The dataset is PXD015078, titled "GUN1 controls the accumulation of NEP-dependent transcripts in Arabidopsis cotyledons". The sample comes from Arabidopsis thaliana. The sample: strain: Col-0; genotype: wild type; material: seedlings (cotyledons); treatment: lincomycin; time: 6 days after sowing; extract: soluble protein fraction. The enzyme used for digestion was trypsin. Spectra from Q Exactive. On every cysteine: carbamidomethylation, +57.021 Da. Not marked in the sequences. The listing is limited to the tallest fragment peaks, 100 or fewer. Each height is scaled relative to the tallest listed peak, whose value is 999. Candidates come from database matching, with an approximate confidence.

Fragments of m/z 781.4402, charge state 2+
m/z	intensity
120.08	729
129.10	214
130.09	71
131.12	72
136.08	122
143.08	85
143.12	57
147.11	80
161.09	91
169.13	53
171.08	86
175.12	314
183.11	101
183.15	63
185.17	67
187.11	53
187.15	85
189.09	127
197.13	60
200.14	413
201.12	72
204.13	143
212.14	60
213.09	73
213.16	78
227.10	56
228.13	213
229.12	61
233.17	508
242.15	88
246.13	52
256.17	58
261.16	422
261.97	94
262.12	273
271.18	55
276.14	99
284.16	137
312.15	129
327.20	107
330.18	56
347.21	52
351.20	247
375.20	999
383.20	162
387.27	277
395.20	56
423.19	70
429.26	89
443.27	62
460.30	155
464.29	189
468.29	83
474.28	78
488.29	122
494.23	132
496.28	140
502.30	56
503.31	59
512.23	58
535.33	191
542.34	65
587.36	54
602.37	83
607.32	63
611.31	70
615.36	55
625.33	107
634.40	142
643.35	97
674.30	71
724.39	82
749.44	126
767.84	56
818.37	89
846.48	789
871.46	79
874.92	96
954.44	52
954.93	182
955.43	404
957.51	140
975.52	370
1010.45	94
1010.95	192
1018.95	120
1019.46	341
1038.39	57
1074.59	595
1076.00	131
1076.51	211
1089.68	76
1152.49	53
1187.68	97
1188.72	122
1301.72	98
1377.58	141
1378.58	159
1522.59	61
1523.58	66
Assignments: 375.20 [b3] | 846.48 [y8] | 120.08 [imm F] | 1074.59 [y10] | 233.17 [a2] | 261.16 [b2] | 200.14 [int. NI-CO] | 975.52 [y9] | 262.12 [int. FN] | 351.20 [y3] | 129.10 [y1-H2O] | 228.13 [int. NI] | 535.33 [y5] | 464.29 [y4] | 383.20 [int. PDVA] | 460.30 [a4] | 204.13 [y2] | 634.40 [y6] | 496.28 [int. PDVAL] | 957.51 [y9-H2O] | 312.15 [int. PDV] | 488.29 [b4] | 327.20 [int. NIV] | 1301.72 [y12] | 1187.68 [y11] | 643.35 [int. PDVALF] | 147.11 [y1] | 213.16 [int. IV] | 474.28 [int. FNIV] | 213.09 [int. PD] | 201.12 [int. VE-CO] | 130.09 [y1-NH3] | 185.17 [int. IV-CO] | 229.12 [int. VE] | 227.10 [int. EP] | 587.36 [b5] | 187.11 [y2-NH3] | 347.21 [a3]
Best candidate: LFNIVEPDVALFGK
Conf.: 0.99
Chemical formula: C75H116N16O20; Monoisotopic mass: 1560.8552 Da; Precursor error: +6.8 ppm; Explained intensity: 57%; Backbone bonds with an ion: 11 of 13; Observed mass: 1560.866 Da